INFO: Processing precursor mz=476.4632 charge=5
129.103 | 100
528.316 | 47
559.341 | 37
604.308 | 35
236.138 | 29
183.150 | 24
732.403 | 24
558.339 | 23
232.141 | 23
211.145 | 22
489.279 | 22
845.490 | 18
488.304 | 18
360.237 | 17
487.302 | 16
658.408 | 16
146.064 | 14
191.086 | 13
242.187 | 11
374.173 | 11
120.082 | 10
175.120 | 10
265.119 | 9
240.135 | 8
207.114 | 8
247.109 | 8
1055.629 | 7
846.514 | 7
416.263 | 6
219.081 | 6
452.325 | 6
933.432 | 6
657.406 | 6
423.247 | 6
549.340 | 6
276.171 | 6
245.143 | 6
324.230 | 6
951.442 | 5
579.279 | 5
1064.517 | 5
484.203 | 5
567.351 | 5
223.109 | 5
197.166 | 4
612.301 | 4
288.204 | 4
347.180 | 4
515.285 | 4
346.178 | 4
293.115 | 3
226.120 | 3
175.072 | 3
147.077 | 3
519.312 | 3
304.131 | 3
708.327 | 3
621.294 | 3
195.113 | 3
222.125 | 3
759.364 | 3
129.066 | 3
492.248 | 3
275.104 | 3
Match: MSSFKEEKDIKPIIKDEKGR
Probability correct: 0.90
Next best: none in contention
Source protein: Scaffold attachment factor B2 (SAFB2, Q14151); Location: 381-400; Species: Homo sapiens; Measured neutral mass: 2377.280 Da; Stretches of unproven order: M1-S2, S3-K11, P12-I13
Peak labels:
129.103 | 100 unassigned
528.316 | 47 y9++
559.341 | 37 unassigned
604.308 | 35 y5
236.138 | 29 y4-H2O++
183.150 | 24 unassigned
732.403 | 24 y6
558.339 | 23 unassigned
232.141 | 23 y2
211.145 | 22 unassigned
489.279 | 22 y4
845.490 | 18 y7
488.304 | 18 unassigned
360.237 | 17 y3
487.302 | 16 unassigned
658.408 | 16 unassigned
146.064 | 14 unassigned
191.086 | 13 a2
242.187 | 11 unassigned
374.173 | 11 unassigned
120.082 | 10 imm F
175.120 | 10 y1
265.119 | 9 unassigned
240.135 | 8 unassigned
207.114 | 8 unassigned
247.109 | 8 unassigned
1055.629 | 7 y9
846.514 | 7 unassigned
416.263 | 6 unassigned
219.081 | 6 b2
452.325 | 6 int(IKPI)
933.432 | 6 unassigned
657.406 | 6 unassigned
423.247 | 6 y7++
549.340 | 6 unassigned
276.171 | 6 unassigned
245.143 | 6 y4++
324.230 | 6 int(PII)
951.442 | 5 unassigned
579.279 | 5 unassigned
1064.517 | 5 unassigned
484.203 | 5 unassigned
567.351 | 5 int(PIIKD)
223.109 | 5 unassigned
197.166 | 4 unassigned
612.301 | 4 unassigned
288.204 | 4 unassigned
347.180 | 4 unassigned
515.285 | 4 int(KEEK)
346.178 | 4 unassigned
293.115 | 3 unassigned
226.120 | 3 unassigned
175.072 | 3 unassigned
147.077 | 3 unassigned
519.312 | 3 y9-H2O++
304.131 | 3 unassigned
708.327 | 3 unassigned
621.294 | 3 unassigned
195.113 | 3 unassigned
222.125 | 3 unassigned
759.364 | 3 unassigned
129.066 | 3 unassigned
492.248 | 3 int(SFKE)
275.104 | 3 unassigned
Another precursor seems to contribute: EYVAAQLR [z=2] - y2 288.204, b2 293.115, y3 416.263, y4 487.302, y5 558.339, y6 657.406

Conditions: The sample material stems from Homo sapiens. Proteolytic enzyme: trypsin. Fragmentation by HCD.